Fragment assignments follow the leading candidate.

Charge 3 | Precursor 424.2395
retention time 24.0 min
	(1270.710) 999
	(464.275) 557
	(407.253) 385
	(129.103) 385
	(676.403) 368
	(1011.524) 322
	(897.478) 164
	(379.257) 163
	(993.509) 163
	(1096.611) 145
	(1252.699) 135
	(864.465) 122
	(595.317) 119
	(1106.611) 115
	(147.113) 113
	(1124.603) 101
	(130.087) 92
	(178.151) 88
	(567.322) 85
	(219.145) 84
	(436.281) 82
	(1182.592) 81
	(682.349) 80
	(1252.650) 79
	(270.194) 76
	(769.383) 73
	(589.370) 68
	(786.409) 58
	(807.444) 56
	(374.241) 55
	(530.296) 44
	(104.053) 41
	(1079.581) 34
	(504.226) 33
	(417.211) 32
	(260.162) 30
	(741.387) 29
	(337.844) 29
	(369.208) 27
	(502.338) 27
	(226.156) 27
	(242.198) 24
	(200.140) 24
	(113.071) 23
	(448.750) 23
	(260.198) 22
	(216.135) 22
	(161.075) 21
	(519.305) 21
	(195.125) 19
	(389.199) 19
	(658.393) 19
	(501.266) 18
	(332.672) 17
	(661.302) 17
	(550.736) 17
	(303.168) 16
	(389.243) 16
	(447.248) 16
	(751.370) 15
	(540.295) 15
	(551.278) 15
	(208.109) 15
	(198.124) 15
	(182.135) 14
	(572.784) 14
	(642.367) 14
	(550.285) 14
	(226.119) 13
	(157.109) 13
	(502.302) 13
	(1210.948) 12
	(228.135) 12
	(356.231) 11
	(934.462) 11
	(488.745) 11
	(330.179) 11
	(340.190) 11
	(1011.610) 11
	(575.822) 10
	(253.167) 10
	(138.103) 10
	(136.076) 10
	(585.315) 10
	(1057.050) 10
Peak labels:
1270.710,parent
464.275,b4
407.253,b3
129.103,y1-H2O
676.403,y6
1011.524,b9
897.478,b8
379.257,a3
993.509,b9-H2O
1096.611,a10
864.465,y8
595.317,b5
147.113,y1
1124.603,b10
130.087,y1-NH3
567.322,a5
436.281,a4
682.349,b6
270.194,b2
769.383,b7
589.370,y5
807.444,y7
374.241,y3
104.053,imm(M)
417.211,SSKN internal
741.387,a7
502.338,y4
242.198,a2
200.140,NI-CO internal
260.198,y2
216.135,SK internal
195.125,b3-H2O²⁺
658.393,y6-H2O
501.266,y9²⁺
332.672,b6-H2O²⁺
303.168,SSK internal
389.243,b3-H2O
447.248,b4-NH3
751.370,b7-H2O
198.124,SK-H2O internal
228.135,NI internal
356.231,y3-H2O
330.179,SKN internal
253.167,b2-NH3
Sequence: RLHGMSSKNIK [0.99]
Error: -0.7 ppm; Explained intensity: 81%; Backbone bonds with an ion: 9 of 10; Source protein: G patch domain-containing protein 2 (GPATCH2, Q9NW75); Protein's organism: Homo sapiens; Residues whose order the peaks leave open: R1-L2

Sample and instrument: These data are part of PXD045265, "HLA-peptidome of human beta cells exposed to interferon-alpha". Taxonomy: Homo sapiens. Note that the peptides were measured with no protease digestion. The instrument in this experiment was Q Exactive HF.